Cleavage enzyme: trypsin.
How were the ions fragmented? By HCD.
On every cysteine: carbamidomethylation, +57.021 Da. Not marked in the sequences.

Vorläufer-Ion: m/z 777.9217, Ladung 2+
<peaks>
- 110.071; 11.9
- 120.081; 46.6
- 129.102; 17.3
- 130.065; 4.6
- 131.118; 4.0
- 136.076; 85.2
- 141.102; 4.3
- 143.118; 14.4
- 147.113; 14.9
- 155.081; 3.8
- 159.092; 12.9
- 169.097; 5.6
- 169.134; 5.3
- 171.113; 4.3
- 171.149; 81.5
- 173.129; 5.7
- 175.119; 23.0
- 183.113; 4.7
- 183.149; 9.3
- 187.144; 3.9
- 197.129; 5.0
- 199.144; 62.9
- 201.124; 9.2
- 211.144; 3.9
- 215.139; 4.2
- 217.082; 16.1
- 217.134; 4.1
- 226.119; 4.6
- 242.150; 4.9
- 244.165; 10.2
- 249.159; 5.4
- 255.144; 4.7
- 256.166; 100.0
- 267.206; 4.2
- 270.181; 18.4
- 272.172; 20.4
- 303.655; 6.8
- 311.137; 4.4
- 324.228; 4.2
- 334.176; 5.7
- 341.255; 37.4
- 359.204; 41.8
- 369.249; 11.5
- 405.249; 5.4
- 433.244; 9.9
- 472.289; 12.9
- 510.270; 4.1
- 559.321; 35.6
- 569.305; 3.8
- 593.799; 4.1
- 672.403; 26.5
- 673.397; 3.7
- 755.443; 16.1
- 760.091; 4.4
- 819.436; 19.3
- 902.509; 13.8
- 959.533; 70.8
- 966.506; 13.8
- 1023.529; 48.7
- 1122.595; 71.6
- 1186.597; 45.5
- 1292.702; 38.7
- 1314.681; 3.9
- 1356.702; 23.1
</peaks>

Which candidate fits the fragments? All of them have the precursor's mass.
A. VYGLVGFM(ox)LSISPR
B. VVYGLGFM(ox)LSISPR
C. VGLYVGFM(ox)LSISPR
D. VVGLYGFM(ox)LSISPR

The answer is D. Matched b and y ions stand at 12 for A, 11 for B, 12 for C and 15 for D.

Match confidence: 0.99
What each peak is: imm. F 120.081; imm. Y 136.076; GL-CO internal 143.118; GL internal 171.113; a2+ 171.149; LS-CO internal 173.129; y1+ 175.119; LS-H2O internal 183.113; b2+ 199.144; LS internal 201.124; y2-NH3+ 255.144; b3+ 256.166; VGL internal 270.181; y2+ 272.172; GLY internal 334.176; a4+ 341.255; y3+ 359.204; b4+ 369.249; VGLY internal 433.244; y4+ 472.289; y5+ 559.321; y10++ 593.799; y6+ 672.403; y7-CH4SO+ 755.443; y7+ 819.436; y8-CH4SO+ 902.509; y9-CH4SO+ 959.533; y8+ 966.506; y9+ 1023.529; y10-CH4SO+ 1122.595; y10+ 1186.597; y12-CH4SO+ 1292.702; y12+ 1356.702